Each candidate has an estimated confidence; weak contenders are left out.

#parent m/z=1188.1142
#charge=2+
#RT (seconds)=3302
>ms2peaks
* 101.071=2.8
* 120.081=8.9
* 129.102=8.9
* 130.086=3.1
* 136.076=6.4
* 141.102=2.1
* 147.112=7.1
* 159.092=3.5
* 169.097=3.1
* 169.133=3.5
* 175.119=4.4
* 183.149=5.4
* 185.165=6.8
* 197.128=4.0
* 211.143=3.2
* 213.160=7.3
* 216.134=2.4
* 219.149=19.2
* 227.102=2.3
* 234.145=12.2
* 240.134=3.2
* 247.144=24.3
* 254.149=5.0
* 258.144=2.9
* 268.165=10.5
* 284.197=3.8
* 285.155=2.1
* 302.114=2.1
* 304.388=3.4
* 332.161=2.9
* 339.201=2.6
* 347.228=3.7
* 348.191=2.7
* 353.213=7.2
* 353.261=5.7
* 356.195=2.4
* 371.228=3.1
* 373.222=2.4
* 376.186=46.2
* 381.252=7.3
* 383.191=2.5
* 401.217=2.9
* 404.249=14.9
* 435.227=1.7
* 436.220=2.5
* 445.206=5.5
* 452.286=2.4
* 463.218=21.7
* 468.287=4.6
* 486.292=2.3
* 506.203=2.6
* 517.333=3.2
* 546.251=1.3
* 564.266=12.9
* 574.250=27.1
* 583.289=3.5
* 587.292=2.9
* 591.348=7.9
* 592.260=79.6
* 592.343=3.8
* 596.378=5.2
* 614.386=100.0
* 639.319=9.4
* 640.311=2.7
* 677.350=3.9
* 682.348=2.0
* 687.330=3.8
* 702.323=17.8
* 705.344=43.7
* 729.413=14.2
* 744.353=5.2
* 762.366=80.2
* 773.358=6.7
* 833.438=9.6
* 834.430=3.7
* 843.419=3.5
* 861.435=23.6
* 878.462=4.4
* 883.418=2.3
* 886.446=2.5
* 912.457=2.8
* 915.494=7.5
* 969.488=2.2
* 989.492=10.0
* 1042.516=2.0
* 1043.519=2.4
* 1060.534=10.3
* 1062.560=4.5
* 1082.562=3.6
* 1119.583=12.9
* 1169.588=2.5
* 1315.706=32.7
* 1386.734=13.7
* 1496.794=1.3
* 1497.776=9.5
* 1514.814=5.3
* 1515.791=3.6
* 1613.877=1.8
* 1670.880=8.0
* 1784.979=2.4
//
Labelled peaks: none
Interpretation: unassigned
Precursor neutral mass: 2374.214 Da

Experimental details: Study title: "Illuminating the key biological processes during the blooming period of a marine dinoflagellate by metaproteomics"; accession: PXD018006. Sample origin: Prorocentrum donghaiense. Conditions of this sample: material: cells (field phytoplankton); setting: coastal sea, dinoflagellate bloom area; extract: tryptic peptides, high-pH reversed-phase fraction. The protease used was trypsin. For these measurements the instrument was Q Exactive HF and fragmentation was done by HCD.